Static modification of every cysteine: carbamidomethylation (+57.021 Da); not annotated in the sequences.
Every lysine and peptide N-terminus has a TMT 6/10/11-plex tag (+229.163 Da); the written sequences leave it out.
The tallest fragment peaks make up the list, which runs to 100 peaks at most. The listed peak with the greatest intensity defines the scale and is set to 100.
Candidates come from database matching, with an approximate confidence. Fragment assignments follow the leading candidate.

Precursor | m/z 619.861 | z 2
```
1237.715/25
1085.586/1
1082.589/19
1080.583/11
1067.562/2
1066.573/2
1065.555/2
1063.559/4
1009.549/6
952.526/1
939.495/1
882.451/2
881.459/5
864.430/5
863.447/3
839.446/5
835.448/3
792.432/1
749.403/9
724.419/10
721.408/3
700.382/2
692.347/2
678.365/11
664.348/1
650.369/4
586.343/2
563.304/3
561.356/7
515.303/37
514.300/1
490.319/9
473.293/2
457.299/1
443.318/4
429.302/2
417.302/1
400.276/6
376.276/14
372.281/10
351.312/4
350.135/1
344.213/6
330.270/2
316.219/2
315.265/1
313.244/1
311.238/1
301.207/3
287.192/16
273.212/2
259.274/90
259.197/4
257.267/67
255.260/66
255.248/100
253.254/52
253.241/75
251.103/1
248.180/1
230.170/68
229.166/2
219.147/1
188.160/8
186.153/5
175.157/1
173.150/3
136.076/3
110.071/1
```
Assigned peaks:
376.276 → y1
490.319 → y2
561.356 → y3
724.419 → y4
839.446 → y5
952.526 → y6
287.192 → b1
400.276 → b2
515.303 → b3
678.365 → b4
749.403 → b5
863.447 → b6
473.293 → y2-NH3
259.197 → a1
372.281 → a2
650.369 → a4
721.408 → a5
835.448 → a6
136.076 → immonium Y
230.170 → whole tag
Assignment: GIDYANK
How sure: 0.99
PTMs: only the fixed ones
Chemical formula: C50[13C]8H93N11[15N]2O16
Calculated monoisotopic mass: 1237.7072 Da
Explained intensity: 27%
Bonds covered: 6 of 6
Protein match: Malate dehydrogenase, mitochondrial (MGAL_10B038946, A0A8B6GBJ7)
Location: 223-229
Organism: Mytilus galloprovincialis
Observed mass: 1237.707 Da
Order taken from the database: none

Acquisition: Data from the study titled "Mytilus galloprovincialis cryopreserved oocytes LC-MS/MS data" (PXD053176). Biological source: Mytilus galloprovincialis. Conditions of this sample: material: oocytes; multiplexed conditions: seawater control, DMSO 1.5 M, ethylene glycol 1.5 M, each cryoprotectant with flash freezing or monitored slow freezing; fraction: 4. Proteins were digested with trypsin. The instrument in this experiment was LTQ Orbitrap Elite.